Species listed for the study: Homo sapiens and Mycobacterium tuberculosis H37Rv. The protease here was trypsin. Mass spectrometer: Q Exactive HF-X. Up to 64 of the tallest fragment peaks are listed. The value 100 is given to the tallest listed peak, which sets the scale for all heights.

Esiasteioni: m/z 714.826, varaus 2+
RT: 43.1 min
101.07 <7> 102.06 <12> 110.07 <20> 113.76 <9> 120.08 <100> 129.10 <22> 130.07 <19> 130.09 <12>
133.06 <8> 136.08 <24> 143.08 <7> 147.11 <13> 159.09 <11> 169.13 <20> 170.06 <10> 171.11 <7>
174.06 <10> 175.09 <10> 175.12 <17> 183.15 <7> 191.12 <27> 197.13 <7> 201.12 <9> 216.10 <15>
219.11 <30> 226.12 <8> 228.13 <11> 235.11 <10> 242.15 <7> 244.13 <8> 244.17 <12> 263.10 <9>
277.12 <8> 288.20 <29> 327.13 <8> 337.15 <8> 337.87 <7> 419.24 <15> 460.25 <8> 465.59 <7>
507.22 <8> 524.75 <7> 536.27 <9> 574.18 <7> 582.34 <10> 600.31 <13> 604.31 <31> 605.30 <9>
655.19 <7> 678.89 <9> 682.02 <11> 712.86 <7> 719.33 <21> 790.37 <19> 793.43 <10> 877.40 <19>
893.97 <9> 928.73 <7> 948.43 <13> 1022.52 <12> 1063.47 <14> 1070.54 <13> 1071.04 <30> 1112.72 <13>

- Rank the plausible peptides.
    AFFDASADGSGDLR | 99%

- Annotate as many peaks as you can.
  175.12: y1
288.20: y2
460.25: y4
604.31: y6
719.33: y7
790.37: y8
877.40: y9
948.43: y10
1063.47: y11
219.11: b2
191.12: a2
120.08: imm F

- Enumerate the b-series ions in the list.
  b2.

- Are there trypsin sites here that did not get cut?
  None were missed.

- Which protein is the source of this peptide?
  Trehalose synthase/amylase TreS (treS, P9WQ19, Mycobacterium tuberculosis), residues 56 to 69.